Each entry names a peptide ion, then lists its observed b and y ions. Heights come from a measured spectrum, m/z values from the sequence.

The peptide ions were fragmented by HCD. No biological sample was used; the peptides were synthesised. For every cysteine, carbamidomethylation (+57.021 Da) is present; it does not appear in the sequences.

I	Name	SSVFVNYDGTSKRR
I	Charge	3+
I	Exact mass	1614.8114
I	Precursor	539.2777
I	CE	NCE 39
mass/charge	rel. int. %	assignment
1096.549	3	y9
982.506	3	y8
819.443	4	y7
764.897	3	y13^2+
721.381	16	y12^2+
704.416	18	y6
671.847	85	y11^2+
598.313	63	y10^2+
548.778	52	y9^2+
491.757	15	y8^2+
421.208	2	b4
410.225	9	y7^2+
352.712	100	y6^2+
331.220	2	y2
324.201	1	y5^2+
274.140	8	b3
273.677	1	y4^2+
175.119	60	y1
175.071	21	b2
//

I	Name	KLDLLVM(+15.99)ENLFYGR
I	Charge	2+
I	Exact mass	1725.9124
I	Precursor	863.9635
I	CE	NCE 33
mass/charge	rel. int. %	assignment
1598.825	9	y13
1495.786	2	b12
1485.741	39	y12
1370.714	22	y11
1332.723	4	b11
1257.630	59	y10
1185.655	7	b10
1144.546	100	y9
1072.571	5	b9
1045.477	87	y8
958.528	6	b8
898.442	63	y7
829.485	4	b7
769.399	54	y6
682.450	45	b6
655.356	17	y5
583.381	63	b5
572.776	4	y9^2+
542.272	44	y4
470.297	48	b4
395.204	40	y3
357.213	66	b3
242.186	28	b2
232.140	35	y2
175.119	15	y1
//

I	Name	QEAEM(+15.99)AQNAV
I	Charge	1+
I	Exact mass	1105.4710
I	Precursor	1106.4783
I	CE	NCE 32
mass/charge	rel. int. %	assignment
989.399	30	b9
804.319	41	b7
676.261	100	b6
605.224	68	b5
458.188	82	b4
431.225	28	y4
329.146	49	b3
258.108	48	b2
//